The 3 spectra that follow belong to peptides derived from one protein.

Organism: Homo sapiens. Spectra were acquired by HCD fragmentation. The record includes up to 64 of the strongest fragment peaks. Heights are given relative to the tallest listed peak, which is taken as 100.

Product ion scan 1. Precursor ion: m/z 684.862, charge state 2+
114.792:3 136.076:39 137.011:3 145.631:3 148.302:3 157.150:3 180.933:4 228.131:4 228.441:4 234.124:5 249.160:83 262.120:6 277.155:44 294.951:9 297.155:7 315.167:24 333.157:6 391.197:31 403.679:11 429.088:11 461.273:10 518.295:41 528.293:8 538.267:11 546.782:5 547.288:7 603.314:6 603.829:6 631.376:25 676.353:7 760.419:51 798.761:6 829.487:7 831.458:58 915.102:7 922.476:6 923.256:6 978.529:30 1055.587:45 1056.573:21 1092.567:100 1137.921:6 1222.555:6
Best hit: YLNFAEIGSNIK
Confidence: secure, 99%
Ion assignments: immonium Y 136.076, internal NF-CO 234.124, a2 249.160, internal NF 262.120, b2 277.155, internal SNI-H2O 297.155, internal SNI 315.167, internal NFA 333.157, b3 391.197, y4 461.273, y5 518.295, b4 538.267, y10^2 546.782, y6 631.376, precursor-NH3^2 676.353, y7 760.419, y8 831.458, y9 978.529, y10 1092.567

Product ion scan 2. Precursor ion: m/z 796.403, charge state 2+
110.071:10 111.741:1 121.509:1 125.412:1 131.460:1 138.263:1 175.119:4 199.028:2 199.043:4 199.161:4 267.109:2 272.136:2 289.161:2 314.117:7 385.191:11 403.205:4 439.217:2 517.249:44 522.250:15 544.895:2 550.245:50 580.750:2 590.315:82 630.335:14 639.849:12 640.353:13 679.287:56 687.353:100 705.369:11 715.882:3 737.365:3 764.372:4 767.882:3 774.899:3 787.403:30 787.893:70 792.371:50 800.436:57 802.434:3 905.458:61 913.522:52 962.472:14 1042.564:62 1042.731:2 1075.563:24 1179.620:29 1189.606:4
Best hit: [Gln->pyro-Glu]-QAMVHELLGINNNR
Confidence: secure, 99%
Ion assignments: immonium H 110.071, y1 175.119, internal HE 267.109, y2-NH3 272.136, y2 289.161, b3 314.117, y3-H2O 385.191, y3 403.205, y4 517.249, a5 522.250, b5 550.245, y10^2 590.315, y5 630.335, y11^2 639.849, y11^2+i 640.353, b6 679.287, y6 687.353, y12^2 705.369, a7 764.372, precursor-H2O^2 787.403, precursor-NH3^2 787.893, b7 792.371, y7 800.436, b8 905.458, y8 913.522, b9 962.472, y9 1042.564, b10 1075.563, y10 1179.620, b11 1189.606

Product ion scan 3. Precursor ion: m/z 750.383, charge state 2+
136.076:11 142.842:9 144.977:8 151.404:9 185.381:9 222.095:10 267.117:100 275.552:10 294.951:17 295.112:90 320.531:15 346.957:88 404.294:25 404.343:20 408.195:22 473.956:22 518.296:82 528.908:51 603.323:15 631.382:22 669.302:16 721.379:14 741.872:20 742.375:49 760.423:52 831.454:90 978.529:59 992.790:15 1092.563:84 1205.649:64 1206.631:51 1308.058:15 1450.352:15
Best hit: MYLNFAEIGSNIK
Confidence: secure, 99%
Ion assignments: immonium Y 136.076, a2 267.117, b2 295.112, b3 408.195, y5 518.296, y11^2 603.323, y6 631.382, b5 669.302, precursor-NH3^2 741.872, y7 760.423, y8 831.454, y9 978.529, y10 1092.563, y11 1205.649

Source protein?
Vacuolar protein sorting-associated protein 45 (VPS45, Q9NRW7).

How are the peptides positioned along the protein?
QAMVHELLGINNNR (233-246), MYLNFAEIGSNIK (276-288), YLNFAEIGSNIK (277-288).

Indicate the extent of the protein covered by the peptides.
The peptides cover 27 of the 570 residues, i.e. 5%.